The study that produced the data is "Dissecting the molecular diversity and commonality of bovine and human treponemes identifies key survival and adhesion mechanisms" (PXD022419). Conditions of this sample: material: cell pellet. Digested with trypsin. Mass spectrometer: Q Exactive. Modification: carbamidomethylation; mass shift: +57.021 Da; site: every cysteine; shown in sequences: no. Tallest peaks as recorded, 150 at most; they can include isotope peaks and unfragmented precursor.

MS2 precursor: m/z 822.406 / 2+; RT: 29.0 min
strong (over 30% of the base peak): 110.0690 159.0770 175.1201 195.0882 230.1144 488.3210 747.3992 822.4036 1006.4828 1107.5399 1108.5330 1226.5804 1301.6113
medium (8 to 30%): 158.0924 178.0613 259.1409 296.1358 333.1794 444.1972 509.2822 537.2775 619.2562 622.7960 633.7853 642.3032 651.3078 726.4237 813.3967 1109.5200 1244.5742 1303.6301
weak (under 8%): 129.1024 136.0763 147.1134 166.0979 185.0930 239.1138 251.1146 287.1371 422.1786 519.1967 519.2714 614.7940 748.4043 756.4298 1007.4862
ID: TGALGHTGSDGSDLVTR
Confidence in the match: almost certain, 99%
Modified residues: none
Matched intensity: 80%
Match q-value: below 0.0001
Protein match: SCP domain-containing protein (HMPREF9195_00372, A0AA87NRP1)
Location: 126-142
Precursor neutral mass: 1642.797 Da
Order not fixed by the main ion series: T1-G2, G8-D10, G11-D13, L14-T16
Ion assignments:
175.1201,y1
488.3210,y4
747.3992,y7
1006.4828,y10
1107.5399,y11
1244.5742,y12
622.7960,y12++
1301.6113,y13
651.3078,y13++
159.0770,b2
230.1144,b3
537.2775,b6
158.0924,y1-NH3
259.1409,y2-NH3
1226.5804,y12-H2O
642.3032,y13-H2O++
519.2714,b6-H2O
509.2822,a6
813.3967,precursor-H2O++
822.4036,precursor++
195.0882,internal-GH
239.1138,internal-HT
296.1358,internal-GHT
110.0690,imm(H)
748.4043,y7 13C
1007.4862,y10 13C